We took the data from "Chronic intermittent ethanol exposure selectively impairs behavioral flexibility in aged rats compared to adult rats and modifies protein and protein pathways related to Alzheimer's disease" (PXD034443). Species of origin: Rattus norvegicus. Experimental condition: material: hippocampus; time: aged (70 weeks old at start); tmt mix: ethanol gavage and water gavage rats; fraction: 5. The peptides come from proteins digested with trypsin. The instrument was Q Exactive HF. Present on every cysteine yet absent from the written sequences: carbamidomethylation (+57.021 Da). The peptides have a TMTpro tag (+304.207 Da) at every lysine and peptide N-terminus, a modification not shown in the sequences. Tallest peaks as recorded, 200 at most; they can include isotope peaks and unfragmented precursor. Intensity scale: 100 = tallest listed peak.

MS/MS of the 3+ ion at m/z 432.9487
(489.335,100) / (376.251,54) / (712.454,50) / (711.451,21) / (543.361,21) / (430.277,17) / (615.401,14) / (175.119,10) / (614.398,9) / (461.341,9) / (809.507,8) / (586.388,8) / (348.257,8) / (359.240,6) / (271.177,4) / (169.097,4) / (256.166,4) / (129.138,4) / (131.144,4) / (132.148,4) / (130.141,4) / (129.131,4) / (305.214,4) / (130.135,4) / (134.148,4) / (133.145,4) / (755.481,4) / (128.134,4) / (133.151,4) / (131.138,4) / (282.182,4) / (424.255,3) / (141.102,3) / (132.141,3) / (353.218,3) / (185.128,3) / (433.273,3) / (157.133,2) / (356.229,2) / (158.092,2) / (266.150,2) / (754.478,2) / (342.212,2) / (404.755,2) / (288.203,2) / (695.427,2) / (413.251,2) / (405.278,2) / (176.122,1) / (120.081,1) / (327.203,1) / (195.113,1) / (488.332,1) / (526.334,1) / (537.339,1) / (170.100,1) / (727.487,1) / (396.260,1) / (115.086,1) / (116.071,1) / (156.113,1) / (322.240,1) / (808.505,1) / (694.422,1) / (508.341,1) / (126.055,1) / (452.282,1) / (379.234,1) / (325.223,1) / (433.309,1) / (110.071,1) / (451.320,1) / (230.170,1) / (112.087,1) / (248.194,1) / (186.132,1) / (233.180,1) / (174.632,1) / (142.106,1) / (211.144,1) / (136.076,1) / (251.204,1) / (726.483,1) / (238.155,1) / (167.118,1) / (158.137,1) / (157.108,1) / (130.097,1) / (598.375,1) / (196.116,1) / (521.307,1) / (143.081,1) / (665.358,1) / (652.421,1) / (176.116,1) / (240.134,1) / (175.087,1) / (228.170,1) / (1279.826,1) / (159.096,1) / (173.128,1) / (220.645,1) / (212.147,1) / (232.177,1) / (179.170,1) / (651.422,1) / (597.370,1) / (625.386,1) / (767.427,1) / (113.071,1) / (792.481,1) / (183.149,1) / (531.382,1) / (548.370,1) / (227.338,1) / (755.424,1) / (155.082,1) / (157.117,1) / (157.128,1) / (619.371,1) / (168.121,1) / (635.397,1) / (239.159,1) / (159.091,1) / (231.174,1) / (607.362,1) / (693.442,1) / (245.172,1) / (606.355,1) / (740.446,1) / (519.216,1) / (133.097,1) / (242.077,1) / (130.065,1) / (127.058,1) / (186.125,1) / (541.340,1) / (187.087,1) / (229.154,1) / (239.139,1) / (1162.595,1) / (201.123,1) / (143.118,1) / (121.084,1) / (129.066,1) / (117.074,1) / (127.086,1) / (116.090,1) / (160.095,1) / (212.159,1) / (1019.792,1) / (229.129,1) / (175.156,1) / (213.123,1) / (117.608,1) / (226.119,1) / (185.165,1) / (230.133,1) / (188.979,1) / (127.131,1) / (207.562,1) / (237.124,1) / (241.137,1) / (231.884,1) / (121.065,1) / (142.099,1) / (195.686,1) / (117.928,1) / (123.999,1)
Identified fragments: y1 +R 175.12, y2 +L 288.20, y3 +A 359.24, y4 +A 430.28, y5 +L 543.36, y6 +A 614.40, y7 +P 711.45, y7^2 356.23, y8 +P 808.51, y8^2 404.76, b1 +A 376.25, b2 +L 489.34, b3 +P 586.39, b5 +PA 754.48, y1-H2O 157.11, y1-NH3 158.09, y2-NH3 271.18, y3-NH3 342.21, y4-NH3 413.25, y5-NH3 526.33, y6-NH3 597.37, y7-NH3 694.42, a1 348.26, a2 461.34, a5 726.48, int(AA-CO) 115.09, int(PA-CO) 141.10, int(AA) 143.08, int(AL-CO) 157.13, int(PP-CO) 167.12, int(PA) 169.10, int(LP-CO) 183.15, int(AL) 185.13, int(PP) 195.11, int(LP) 211.14, int(ALA) 256.17, int(PPA) 266.15, int(PAL) 282.18, int(ALAA) 327.20, int(PALA) 353.22, int(LPPA) 379.23, int(PALAA) 424.26, int(PPALAA) 521.31, int(PALAAL) 537.34, Imm-R-NH3 112.09, tag ion 305.21, tag reporter 127.13, tag reporter 128.13, tag reporter 129.13, tag reporter 129.14, tag reporter 130.14, tag reporter 130.14, tag reporter 131.14, tag reporter 131.14, tag reporter 132.14, tag reporter 132.15, tag reporter 133.15, tag reporter 133.15, tag reporter 134.15, int(AA-CO)+i 116.09, int(PA-CO)+i 142.11, int(AL-CO)+i 158.14, y1-NH3+i 159.10, int(PA)+i 170.10, y1+i 176.12, int(AL)+i 186.13, int(PP)+i 196.12
Proposed sequence: ALPPALAALR [0.99]
Modified residues: only the fixed ones
Backbone bonds with an ion: 9 of 9
From protein: Geranylgeranyl transferase type-2 subunit alpha (Rabggta, Q08602)
Residues: 477-486
Protein's organism: Rattus norvegicus
Measured neutral mass: 1295.824 Da
Residues the ladder does not order: none